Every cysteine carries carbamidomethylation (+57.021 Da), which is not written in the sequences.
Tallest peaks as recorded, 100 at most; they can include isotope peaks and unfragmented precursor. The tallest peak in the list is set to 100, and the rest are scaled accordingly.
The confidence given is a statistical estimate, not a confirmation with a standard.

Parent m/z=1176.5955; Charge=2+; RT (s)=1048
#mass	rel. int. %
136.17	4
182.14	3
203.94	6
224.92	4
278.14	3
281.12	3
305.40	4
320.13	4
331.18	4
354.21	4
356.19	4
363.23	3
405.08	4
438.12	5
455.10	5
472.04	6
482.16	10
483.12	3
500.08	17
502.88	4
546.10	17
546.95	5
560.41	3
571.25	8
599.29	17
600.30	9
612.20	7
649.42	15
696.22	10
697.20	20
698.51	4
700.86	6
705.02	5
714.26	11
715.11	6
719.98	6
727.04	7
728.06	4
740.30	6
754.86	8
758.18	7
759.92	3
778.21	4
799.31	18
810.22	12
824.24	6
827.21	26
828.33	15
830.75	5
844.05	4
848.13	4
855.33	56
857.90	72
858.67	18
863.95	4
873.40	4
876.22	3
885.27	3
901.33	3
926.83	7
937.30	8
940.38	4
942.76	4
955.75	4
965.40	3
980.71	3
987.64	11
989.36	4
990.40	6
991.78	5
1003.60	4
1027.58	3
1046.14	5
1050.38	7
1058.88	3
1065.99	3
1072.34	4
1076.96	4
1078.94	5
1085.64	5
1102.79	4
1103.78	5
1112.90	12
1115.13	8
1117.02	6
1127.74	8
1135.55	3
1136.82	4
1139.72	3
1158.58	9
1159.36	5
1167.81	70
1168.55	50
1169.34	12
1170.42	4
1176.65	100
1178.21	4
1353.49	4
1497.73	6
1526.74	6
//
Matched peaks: 331.18 is y3 +SPK, 546.10 is y5 +SQ, 758.18 is y7 +PD, 855.33 is y8 +P, 926.83 is y18^2, 1076.96 is y20^2 +YH, 1112.90 is y21^2 +A, 363.23 is b3 +QAY, 500.08 is b4 +H, 599.29 is b5 +V, 714.26 is b6 +D, 827.21 is b7 +L, 1497.73 is b14, 965.40 is y9-H2O, 482.16 is b4-H2O, 696.22 is b6-H2O, 697.20 is b6-NH3, 810.22 is b7-NH3, 472.04 is a4, 571.25 is a5, 799.31 is a7, 1167.81 is p-H2O^2, 1168.55 is p-NH3^2, 546.95 is y5 iso1, 600.30 is b5 iso1, 715.11 is b6 iso1, 828.33 is b7 iso1
Proposed peptides:
#1 QAYHVDLPSATVSKPPDSQSPK | 99%
Mods: none
Chemical formula: C103H162N28O35
Calculated mass: 2351.1757 Da
Bonds covered: 11 of 21
Organism: Drosophila melanogaster

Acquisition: Species in the dataset: Drosophila melanogaster and Homo sapiens. The sample: strain: S2. Digestion of the proteins employed trypsin. Measurements were performed with Orbitrap Fusion as the instrument. Low-resolution MS/MS; allow 0.5 m/z on fragment masses.